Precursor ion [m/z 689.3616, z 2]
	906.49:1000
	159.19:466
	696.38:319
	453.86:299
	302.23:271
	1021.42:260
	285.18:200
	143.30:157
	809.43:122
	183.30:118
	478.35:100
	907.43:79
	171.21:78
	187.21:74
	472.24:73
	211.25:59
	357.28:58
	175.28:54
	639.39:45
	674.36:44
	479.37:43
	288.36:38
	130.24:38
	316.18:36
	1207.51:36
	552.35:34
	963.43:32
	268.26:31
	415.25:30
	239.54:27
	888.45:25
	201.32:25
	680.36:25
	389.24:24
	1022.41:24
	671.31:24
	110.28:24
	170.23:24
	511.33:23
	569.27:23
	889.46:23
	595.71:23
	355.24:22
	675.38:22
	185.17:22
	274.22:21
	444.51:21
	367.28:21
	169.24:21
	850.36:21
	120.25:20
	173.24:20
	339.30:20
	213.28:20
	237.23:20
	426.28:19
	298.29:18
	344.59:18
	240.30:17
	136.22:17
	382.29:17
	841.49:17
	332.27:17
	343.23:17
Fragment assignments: 143.30 -> a(2); 159.19 -> imm. W; 171.21 -> b(2); 175.28 -> y(1); 288.36 -> y(2); 357.28 -> b(3); 389.24 -> y(3); 453.86 -> y(8)++; 472.24 -> b(4); 511.33 -> y(9)++; 552.35 -> y(4); 569.27 -> b(5); 639.39 -> y(5); 680.36 -> parent-H2O++; 696.38 -> y(6); 809.43 -> y(7); 888.45 -> y(8)-H2O; 906.49 -> y(8); 907.43 -> y(8) iso1; 1021.42 -> y(9); 1022.41 -> y(9) iso1; 1207.51 -> y(10)
Rank 1: GLWDPIGSYTIR (prob. 99%)
Mods: none | Formula: C64H96N16O18 | Calculated monoisotopic mass: 1376.7089 Da | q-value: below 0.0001 | Precursor neutral mass: 1376.709 Da | Order not fixed by the main ion series: G1-L2

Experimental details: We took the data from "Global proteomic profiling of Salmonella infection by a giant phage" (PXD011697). Species of origin: Salmonella phage SPN3US. Conditions of this sample: material: cells; medium: M9CA medium with glucose. The proteins had been digested by trypsin. The instrument was Orbitrap Fusion Lumos. The fragment scans are low resolution (about ±0.5 m/z).